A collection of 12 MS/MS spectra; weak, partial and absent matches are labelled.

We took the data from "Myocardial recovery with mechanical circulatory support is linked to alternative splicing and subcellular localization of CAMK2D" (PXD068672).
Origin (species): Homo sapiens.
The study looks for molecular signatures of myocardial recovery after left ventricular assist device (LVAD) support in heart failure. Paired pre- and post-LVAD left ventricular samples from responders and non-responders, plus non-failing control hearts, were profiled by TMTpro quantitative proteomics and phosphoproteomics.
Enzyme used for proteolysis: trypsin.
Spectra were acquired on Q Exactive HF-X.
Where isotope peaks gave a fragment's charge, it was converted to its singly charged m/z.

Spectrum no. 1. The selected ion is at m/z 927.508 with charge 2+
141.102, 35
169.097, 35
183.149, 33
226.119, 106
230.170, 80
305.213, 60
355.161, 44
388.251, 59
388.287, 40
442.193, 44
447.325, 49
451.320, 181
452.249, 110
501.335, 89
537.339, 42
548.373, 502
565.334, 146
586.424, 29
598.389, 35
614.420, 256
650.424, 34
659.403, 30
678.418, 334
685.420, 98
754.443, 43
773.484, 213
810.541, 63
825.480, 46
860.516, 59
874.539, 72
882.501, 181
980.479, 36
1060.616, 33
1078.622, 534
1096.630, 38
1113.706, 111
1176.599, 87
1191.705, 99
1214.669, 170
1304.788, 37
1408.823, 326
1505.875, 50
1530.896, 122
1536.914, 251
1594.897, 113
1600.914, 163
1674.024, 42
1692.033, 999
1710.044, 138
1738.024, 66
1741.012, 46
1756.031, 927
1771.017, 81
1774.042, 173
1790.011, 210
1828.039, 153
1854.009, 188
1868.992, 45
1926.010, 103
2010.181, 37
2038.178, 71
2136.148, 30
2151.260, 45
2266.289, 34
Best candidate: [TMTpro]-M[Oxidation]ILPVGAS[Phospho]SFK[TMTpro], 98%
Fragment assignments:
305.213: tag ion
451.320: y1
452.249: b1
501.335: b2-CH4SO
537.339: a2
565.334: b2
598.389: y2
614.420: b3-CH4SO
650.424: a3
678.418: b3
685.420: y3
754.443: y4-H3PO4
810.541: b5-CH4SO
825.480: y5-H3PO4
874.539: b5
882.501: y6-H3PO4
980.479: y6
1078.622: y8-H3PO4
1176.599: y8
1191.705: y9-H3PO4
1304.788: y10-H3PO4
1854.009: parent

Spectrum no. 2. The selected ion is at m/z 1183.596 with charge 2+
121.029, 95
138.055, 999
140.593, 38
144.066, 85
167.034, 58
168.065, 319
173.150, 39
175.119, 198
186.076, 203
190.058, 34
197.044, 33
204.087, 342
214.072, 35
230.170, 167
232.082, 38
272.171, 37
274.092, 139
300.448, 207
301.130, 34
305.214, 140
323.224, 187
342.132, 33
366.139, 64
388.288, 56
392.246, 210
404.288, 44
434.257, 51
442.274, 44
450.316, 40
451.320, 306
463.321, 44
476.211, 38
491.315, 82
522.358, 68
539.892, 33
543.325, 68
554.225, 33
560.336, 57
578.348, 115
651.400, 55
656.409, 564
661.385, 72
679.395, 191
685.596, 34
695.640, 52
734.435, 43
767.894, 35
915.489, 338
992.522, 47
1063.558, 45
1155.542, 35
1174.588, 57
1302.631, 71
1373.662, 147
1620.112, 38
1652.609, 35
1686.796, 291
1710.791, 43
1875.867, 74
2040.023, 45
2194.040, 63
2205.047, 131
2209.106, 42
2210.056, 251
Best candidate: [TMTpro]-SVSTPSEAGSQDSGDLGPLTR isolated at M+1, 99%
Fragment assignments:
175.119: y1
305.214: tag ion
392.246: b1
463.321: a2
491.315: b2
543.325: y5
560.336: b3-H2O
578.348: b3
651.400: a4
656.409: y6
661.385: b4-H2O
679.395: b4
915.489: y9
992.522: b7
1063.558: b8
1174.588: parent-NH3^2+
1302.631: y13
1373.662: y14
1686.796: y17

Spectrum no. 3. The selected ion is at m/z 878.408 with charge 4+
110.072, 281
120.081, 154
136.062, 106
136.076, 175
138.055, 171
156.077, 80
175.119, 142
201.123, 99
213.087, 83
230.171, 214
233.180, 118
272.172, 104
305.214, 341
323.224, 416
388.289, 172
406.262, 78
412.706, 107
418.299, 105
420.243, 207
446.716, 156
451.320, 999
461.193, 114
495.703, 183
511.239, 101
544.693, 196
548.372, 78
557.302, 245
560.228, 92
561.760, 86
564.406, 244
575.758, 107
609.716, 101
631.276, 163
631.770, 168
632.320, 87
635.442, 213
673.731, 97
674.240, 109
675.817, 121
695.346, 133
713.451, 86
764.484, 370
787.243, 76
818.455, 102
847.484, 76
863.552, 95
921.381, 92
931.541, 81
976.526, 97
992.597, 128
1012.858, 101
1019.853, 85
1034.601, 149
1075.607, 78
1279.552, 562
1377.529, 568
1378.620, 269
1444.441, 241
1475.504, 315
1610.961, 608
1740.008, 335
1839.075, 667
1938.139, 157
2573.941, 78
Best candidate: [TMTpro]-DHS[Phospho]S[Phospho]QS[Phospho]EEEVVEGEK[TMTpro]EVEALK[TMTpro], 98%
Fragment assignments:
110.072: immonium H
305.214: tag ion
420.243: b1
451.320: y1
461.193: b5-H3PO4^2+
544.693: b6-H3PO4^2+
557.302: b2
564.406: y2
635.442: y3
673.731: b8-H3PO4^2+
764.484: y4
787.243: b9^2+
863.552: y5
921.381: b5-H3PO4
992.597: y6
1444.441: b8
1475.504: b9-H3PO4
1610.961: y9
1740.008: y10
1839.075: y11
1938.139: y12

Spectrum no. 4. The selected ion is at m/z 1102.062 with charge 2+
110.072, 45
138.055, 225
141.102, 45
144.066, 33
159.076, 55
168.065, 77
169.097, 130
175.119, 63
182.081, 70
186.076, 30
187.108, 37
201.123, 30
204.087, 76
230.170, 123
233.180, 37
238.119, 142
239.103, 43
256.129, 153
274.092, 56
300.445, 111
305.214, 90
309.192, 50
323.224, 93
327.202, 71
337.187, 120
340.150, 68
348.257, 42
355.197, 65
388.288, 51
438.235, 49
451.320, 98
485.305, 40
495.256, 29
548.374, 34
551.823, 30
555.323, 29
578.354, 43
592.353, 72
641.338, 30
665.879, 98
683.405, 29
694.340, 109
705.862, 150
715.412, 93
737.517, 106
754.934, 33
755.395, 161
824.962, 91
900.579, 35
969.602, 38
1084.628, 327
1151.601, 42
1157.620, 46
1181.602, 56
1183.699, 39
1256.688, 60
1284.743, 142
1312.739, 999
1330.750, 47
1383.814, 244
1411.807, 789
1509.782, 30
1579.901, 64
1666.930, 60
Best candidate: [TMTpro]-K[TMTpro]YS[Phospho]DVEVPASVTGY, 99%
Fragment assignments:
141.102: internal PA-CO
159.076: internal AS
169.097: internal PA
182.081: y1
187.108: internal SV
201.123: internal VT
238.119: internal PAS-H2O
239.103: y2
256.129: internal PAS
305.214: tag ion
340.150: y3
355.197: internal VPAS
694.340: y7
737.517: b1
754.934: b8-H3PO4^2+
755.395: b7^2+
900.579: b2
969.602: b3-H3PO4
1084.628: b4-H3PO4
1183.699: b5-H3PO4
1312.739: b6-H3PO4
1411.807: b7-H3PO4
1509.782: b7
1579.901: b9-H3PO4
1666.930: b10-H3PO4

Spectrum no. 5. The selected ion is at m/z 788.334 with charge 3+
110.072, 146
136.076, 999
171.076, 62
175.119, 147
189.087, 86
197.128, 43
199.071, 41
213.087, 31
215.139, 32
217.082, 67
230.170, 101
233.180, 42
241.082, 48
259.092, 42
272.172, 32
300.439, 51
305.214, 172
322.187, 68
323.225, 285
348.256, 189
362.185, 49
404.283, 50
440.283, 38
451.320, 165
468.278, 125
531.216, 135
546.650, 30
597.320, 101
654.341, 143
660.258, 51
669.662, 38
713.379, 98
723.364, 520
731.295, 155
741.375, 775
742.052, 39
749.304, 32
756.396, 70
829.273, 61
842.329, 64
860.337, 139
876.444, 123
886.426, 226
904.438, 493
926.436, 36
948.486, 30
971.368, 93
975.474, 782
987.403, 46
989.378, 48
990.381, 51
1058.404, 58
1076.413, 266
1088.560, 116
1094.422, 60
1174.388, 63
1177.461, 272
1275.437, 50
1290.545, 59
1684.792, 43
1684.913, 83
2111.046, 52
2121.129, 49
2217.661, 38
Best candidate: [TMTpro]-YEGSYALTSEEAERS[Phospho]DGD, 99%
Fragment assignments:
136.076: immonium Y
171.076: internal TS-H2O
189.087: internal TS
197.128: internal LT-H2O
199.071: internal SE-H2O
215.139: internal LT
217.082: internal SE
241.082: internal EE-H2O
259.092: internal EE
305.214: tag ion
440.283: a1
468.278: b1
531.216: y5-H3PO4
597.320: b2
654.341: b3
660.258: y6-H3PO4
713.379: a4
723.364: b4-H2O
731.295: y7-H3PO4
741.375: b4
829.273: y7
860.337: y8-H3PO4
876.444: a5
886.426: b5-H2O
904.438: b5
975.474: b6
989.378: y9-H3PO4
990.381: y9-H3PO4 isotope
1076.413: y10-H3PO4
1088.560: b7
1174.388: y10
1177.461: y11-H3PO4
1275.437: y11
1290.545: y12-H3PO4

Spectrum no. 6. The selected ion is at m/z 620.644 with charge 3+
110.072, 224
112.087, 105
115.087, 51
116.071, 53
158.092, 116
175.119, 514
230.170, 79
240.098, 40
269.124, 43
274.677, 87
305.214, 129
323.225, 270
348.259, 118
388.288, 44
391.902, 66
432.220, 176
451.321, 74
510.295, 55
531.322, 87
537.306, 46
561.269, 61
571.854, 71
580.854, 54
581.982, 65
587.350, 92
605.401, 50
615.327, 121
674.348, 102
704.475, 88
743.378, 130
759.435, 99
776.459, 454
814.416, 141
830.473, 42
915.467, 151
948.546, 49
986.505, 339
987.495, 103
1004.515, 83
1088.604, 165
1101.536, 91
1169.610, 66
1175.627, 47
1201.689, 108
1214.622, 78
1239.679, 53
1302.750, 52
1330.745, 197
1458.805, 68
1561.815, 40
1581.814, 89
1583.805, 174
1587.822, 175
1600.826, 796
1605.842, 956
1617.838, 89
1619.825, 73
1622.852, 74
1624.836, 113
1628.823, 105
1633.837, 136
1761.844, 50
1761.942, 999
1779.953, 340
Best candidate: [TMTpro]-SRLNATAS[Phospho]LEQER isolated at M+1, 45%
Fragment assignments:
112.087: immonium R-NH3
158.092: y1-NH3
175.119: y1
274.677: b2^2+
305.214: tag ion
432.220: y3
531.322: b2-NH3
561.269: y4
674.348: y5

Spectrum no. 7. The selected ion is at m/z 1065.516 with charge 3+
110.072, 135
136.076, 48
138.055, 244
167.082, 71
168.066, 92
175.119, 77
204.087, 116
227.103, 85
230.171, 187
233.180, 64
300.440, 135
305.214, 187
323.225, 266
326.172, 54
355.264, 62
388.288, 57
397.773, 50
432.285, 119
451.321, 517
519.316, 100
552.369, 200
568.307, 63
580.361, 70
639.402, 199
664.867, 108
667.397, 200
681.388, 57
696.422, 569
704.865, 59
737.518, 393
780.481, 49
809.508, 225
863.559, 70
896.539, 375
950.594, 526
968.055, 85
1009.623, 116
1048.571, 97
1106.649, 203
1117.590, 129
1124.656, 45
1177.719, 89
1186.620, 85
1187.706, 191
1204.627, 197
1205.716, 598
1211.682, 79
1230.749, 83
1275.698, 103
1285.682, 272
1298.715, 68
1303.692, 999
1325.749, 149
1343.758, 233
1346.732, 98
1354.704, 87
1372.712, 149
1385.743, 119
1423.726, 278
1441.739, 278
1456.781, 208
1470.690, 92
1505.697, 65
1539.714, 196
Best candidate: [+304.2071]-K[+304.2071]GS[+79.9663]SSSVC[+45.9877]S[+79.9663]VASSSDISLGSTK[+304.2071] isolated at M+2, 50%; else [+304.2071]-K[+304.2071]GS[+79.9663]SSS[+79.9663]VC[+45.9877]SVASSSDISLGSTK[+304.2071] isolated at M+2, 35%
The fragments leave the site open.
Fragment assignments (best match):
305.214: tag ion
397.773: b2^2+
432.285: b3-H3PO4^2+
451.321: y1
519.316: b5-H3PO4^2+
552.369: y2
568.307: b5^2+
639.402: y3
696.422: y4
737.518: b1
809.508: y5
863.559: b3-H3PO4
896.539: y6
950.594: b4-H3PO4
1009.623: y7
1048.571: b4
1106.649: y8-H2O
1117.590: b5-H2O
1124.656: y8
1204.627: b6-H2O
1211.682: y9
1298.715: y10
1303.692: b7-H2O
1372.712: b8-H3PO4
1385.743: y11
1456.781: y12
1470.690: b8
1539.714: b9-H3PO4

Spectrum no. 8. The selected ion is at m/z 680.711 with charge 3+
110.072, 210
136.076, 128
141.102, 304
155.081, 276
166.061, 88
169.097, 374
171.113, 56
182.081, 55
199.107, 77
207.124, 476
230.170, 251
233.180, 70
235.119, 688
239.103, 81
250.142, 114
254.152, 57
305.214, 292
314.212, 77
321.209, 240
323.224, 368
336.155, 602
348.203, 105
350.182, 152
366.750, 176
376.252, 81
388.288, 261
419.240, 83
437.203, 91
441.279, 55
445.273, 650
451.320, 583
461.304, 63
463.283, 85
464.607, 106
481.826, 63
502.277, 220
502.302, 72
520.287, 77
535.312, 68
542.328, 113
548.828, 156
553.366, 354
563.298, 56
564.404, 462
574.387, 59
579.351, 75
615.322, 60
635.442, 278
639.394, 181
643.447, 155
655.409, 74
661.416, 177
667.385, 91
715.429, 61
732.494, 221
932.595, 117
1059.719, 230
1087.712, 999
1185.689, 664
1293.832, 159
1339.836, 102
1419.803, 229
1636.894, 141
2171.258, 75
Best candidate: [TMTpro]-AS[Phospho]PLK[TMTpro]PHLATPGY, 99%
Fragment assignments:
110.072: immonium H
136.076: immonium Y
182.081: y1
239.103: y2
305.214: tag ion
336.155: y3
348.203: internal PHL
376.252: b1
419.240: internal PHLA
437.203: y4
445.273: b2-H3PO4
520.287: internal PHLAT
542.328: b3-H3PO4
643.447: internal PLK[TMTpro]
655.409: b4-H3PO4
661.416: b7-H3PO4^2+
1087.712: b5-H3PO4
1185.689: b5
1419.803: b7

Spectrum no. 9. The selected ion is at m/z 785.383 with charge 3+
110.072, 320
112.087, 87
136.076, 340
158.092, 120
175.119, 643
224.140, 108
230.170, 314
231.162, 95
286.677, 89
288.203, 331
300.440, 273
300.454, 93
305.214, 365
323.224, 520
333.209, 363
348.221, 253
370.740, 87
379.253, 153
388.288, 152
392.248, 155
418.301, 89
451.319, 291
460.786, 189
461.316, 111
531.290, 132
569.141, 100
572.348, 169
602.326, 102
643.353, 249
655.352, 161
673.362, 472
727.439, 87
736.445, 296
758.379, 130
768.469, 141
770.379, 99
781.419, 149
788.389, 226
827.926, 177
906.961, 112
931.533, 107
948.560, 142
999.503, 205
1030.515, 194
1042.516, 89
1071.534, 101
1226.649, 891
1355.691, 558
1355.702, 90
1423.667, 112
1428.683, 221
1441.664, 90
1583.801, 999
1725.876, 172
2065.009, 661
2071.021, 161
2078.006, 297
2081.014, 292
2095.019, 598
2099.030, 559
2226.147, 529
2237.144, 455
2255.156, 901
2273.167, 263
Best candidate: [TMTpro]-RQPVYYDELDAASSS[Phospho]LR, 65%; else [TMTpro]-RQPVYYDELDAASS[Phospho]SLR, 25%; else [TMTpro]-RQPVYYDELDAAS[Phospho]SSLR, 5%
The fragments leave the site open.
Fragment assignments (best match):
112.087: immonium R-NH3
136.076: immonium Y
158.092: y1-NH3
175.119: y1
231.162: b1^2+
286.677: b2-NH3^2+
288.203: y2
305.214: tag ion
461.316: b1
531.290: y5-H3PO4
572.348: b2-NH3
602.326: y6-H3PO4
673.362: y7-H3PO4
768.469: b4-NH3
788.389: y8-H3PO4
827.926: b11^2+
906.961: b13^2+
931.533: b5-NH3
948.560: b5
1030.515: y10-H3PO4
1226.649: b7
1355.691: b8
1583.801: b10
1725.876: b12

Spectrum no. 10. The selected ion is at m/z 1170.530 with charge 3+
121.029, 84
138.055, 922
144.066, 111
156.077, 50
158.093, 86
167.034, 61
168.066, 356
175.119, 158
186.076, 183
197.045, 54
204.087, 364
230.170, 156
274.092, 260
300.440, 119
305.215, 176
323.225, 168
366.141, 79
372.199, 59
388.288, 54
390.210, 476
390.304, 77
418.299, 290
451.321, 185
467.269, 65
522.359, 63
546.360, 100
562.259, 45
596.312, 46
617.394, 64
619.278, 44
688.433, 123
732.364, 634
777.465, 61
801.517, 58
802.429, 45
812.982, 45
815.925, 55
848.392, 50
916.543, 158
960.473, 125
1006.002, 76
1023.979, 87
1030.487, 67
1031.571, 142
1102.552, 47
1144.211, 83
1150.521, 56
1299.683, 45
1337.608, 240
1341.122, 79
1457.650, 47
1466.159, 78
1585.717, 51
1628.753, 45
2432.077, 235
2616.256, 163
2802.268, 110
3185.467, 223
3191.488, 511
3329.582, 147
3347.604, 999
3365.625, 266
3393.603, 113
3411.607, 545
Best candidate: [TMTpro]-NEETSEESQEDEK[TMTpro]QDTWEQQQM[Oxidation]R isolated at M+1, 25%; else [TMTpro]-NNGSQNSENENEPSARRSSGENVENNSQR isolated at M+1, 20%; else [TMTpro]-NEETSEESQEDEK[TMTpro]QDTWEQQ[Deamidated]QM[Oxidation]R, 10%; else [TMTpro]-NEETSEESQEDEK[TMTpro]QDTWEQQQ[Deamidated]M[Oxidation]R, 5%
Fragment assignments (best match):
158.093: y1-NH3
175.119: y1
305.215: tag ion
619.278: y9^2+
848.392: b5-NH3
1337.608: b17^2+
1457.650: b19-NH3^2+
1466.159: b19^2+
1585.717: b21-NH3^2+

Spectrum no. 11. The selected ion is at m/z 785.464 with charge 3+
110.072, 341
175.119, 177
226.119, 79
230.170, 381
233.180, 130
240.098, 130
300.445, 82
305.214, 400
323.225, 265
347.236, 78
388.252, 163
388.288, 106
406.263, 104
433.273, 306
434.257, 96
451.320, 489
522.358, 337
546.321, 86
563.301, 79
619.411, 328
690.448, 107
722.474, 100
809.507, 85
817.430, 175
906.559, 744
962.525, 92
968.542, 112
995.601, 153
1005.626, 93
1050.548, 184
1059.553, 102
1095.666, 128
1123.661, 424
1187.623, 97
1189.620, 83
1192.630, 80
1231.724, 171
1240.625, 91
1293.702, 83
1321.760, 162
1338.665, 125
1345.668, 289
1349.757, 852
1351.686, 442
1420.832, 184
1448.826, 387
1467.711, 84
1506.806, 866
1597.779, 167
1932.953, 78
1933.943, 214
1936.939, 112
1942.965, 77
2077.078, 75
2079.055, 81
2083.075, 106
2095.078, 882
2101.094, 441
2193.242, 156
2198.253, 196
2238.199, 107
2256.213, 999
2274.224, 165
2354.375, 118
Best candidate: [TMTpro]-EEK[TMTpro]QPEVPSSLAK[TMTpro], 99%
Fragment assignments:
305.214: tag ion
406.263: a1
434.257: b1
451.320: y1
522.358: y2
563.301: b2
722.474: y4
809.507: y5
906.559: y6
995.601: b3
1005.626: y7
1095.666: a4
1123.661: b4
1231.724: y9
1321.760: a6
1349.757: b6
1420.832: a7
1448.826: b7
2354.375: parent

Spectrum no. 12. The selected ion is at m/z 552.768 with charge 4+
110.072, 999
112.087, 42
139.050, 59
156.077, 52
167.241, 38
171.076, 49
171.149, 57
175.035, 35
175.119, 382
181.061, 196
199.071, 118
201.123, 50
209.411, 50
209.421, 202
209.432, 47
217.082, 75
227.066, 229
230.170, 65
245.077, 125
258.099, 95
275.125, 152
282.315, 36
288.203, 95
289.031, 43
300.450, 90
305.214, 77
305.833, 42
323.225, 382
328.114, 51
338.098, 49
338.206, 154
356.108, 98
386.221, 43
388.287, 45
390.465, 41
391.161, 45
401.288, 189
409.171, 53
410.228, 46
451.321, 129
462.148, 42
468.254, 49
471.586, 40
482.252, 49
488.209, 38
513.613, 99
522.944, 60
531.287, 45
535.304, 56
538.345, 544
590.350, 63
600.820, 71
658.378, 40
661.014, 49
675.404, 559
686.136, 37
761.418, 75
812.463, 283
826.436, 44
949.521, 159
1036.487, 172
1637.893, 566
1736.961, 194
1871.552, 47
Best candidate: [TMTpro]-EDEVVSS[Phospho]EHHHHILR, 60%; else [TMTpro]-EDEVVS[Phospho]SEHHHHILR, 40%
The fragments leave the site open.
Fragment assignments (best match):
110.072: immonium H
112.087: immonium R-NH3
175.119: y1
217.082: internal DE-CO
227.066: internal DE-H2O
245.077: internal DE
275.125: internal HH
288.203: y2
305.214: tag ion
338.206: y5^2+
401.288: y3
538.345: y4
658.378: y5-NH3
675.404: y5
812.463: y6
949.521: y7